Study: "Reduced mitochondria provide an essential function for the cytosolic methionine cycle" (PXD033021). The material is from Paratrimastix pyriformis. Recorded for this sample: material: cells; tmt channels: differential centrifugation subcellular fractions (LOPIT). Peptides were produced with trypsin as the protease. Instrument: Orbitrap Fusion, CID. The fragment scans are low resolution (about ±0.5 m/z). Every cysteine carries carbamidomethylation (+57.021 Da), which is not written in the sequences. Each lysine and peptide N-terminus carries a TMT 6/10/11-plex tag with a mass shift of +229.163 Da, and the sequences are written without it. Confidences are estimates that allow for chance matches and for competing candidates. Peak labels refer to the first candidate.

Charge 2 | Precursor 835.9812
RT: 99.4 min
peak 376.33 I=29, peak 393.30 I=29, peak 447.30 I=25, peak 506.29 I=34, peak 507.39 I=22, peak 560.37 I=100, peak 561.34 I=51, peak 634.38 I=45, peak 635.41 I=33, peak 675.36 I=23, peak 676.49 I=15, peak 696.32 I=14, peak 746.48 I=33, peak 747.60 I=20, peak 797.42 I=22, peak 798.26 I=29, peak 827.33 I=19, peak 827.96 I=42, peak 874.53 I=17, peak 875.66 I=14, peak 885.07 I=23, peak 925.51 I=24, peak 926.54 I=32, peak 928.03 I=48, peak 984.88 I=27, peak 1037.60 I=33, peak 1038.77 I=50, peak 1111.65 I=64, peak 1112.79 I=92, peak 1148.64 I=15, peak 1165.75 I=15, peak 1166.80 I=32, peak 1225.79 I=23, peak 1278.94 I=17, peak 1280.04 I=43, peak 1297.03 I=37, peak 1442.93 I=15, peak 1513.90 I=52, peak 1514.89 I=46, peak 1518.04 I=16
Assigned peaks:
376.33	y1 +K
447.30	y2 +A
560.37	y3 +L
675.36	y4 +D
746.48	y5 +A
874.53	y6 +Q
1037.60	y7 +Y
1165.75	y8 +Q
1278.94	y9 +L
393.30	b1 +Y
506.29	b2 +L
634.38	b3 +Q
797.42	b4 +Y
925.51	b5 +Q
1111.65	b7 +AD
1148.64	y8-NH3
827.96	p-NH3²⁺
747.60	y5+i
Candidate: YLQYQADLAK
ID confidence: 0.99
Molecular formula: C72[13C]8H125N15[15N]2O21 | Calculated mass: 1669.9445 Da | Precursor mass error: +2.0 ppm | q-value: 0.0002 | Observed mass: 1669.948 Da | Residues whose order the peaks leave open: none